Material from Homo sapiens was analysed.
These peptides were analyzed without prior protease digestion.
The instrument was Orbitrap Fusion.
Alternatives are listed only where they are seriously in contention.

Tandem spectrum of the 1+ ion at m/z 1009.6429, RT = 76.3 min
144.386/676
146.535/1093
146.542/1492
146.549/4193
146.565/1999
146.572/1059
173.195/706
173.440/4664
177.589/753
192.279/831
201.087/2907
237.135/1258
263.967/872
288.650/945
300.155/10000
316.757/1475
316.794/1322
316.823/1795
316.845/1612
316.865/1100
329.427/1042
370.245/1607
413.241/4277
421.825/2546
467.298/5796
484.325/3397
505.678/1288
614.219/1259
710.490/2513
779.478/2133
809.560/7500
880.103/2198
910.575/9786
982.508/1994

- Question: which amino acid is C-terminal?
  V (valine).

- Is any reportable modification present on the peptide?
  No modification to report.

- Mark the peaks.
  y4 484.325 | y6 +LL 710.490 | y7 +V 809.560 | b2 +AE 201.087 | b3 +V 300.155 | b4 +L 413.241 | b7 +LPR 779.478 | y4-NH3 467.298

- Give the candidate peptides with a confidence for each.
  AEVLLPRLV (0.99)